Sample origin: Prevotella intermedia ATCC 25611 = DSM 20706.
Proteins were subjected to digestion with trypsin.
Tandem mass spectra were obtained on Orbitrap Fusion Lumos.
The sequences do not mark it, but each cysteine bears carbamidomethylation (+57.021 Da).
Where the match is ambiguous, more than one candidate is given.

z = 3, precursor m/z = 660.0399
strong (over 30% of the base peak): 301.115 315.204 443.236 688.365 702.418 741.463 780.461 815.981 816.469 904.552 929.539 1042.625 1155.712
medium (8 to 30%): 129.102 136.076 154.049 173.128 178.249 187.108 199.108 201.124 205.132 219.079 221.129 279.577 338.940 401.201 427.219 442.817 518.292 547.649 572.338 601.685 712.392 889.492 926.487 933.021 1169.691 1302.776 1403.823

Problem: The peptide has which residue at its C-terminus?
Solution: Arginine, symbol R.

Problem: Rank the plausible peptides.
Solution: LSM(+15.99)AGVTFIIIKDEVLGR, probability 0.99

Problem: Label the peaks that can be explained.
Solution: 173.128 a2, 201.124 b2, 219.079 internal M(+15.99)A, 688.365 y6, 702.418 y12++, 780.461 y14++, 815.981 y15++, 816.469 y7, 889.492 y16++, 929.539 y8, 933.021 y17++, 1042.625 y9, 1155.712 y10, 1302.776 y11, 1403.823 y12

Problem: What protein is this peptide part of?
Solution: Phosphoserine aminotransferase (serC, A0A2D3L5L3), residues 192 to 209.